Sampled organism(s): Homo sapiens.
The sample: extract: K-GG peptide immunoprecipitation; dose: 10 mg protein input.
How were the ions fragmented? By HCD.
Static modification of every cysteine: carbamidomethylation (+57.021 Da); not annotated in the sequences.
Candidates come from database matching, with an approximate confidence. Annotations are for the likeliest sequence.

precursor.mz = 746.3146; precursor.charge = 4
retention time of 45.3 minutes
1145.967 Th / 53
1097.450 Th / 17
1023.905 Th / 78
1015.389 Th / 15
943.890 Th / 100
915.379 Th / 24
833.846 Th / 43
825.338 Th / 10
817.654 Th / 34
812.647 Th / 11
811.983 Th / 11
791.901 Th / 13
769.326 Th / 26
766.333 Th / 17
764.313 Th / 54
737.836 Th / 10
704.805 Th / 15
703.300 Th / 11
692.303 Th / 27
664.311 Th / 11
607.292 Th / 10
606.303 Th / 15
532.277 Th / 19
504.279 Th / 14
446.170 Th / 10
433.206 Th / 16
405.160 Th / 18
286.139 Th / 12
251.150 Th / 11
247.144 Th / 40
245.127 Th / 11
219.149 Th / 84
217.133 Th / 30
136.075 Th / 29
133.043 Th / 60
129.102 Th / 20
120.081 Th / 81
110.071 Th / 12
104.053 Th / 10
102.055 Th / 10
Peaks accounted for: 943.890 y16(2+); 219.149 a2; 120.081 immonium F; 1023.905 y17(2+); 133.043 immonium C(cam); 764.313 y19(3+); 1145.967 y19(2+); 833.846 y14(2+); 247.144 b2; 817.654 y20(3+); 217.133 PF-CO internal; 136.075 immonium Y; 692.303 b6; 769.326 y13(2+); 915.379 y15(2+); 532.277 b5; 1097.450 y18(2+); 433.206 b4; 704.805 y12(2+); 1015.389 y17-NH3(2+); 504.279 a5; 286.139 VEG internal; 245.127 PF internal; 825.338 y14-NH3(2+); 102.055 immonium E
First choice: FVEGVCPFCGYEEARGDQ(+0.98)CDKCGKL
Estimated probability: 90%
PTMs: deamidation on Q18
Formula: C125H188N34O43S4
Calculated monoisotopic mass: 2981.2452 Da
Precursor error: -5.3 ppm
Intensity explained: 83%
Bond coverage: 11 of 24
Taxon: Homo sapiens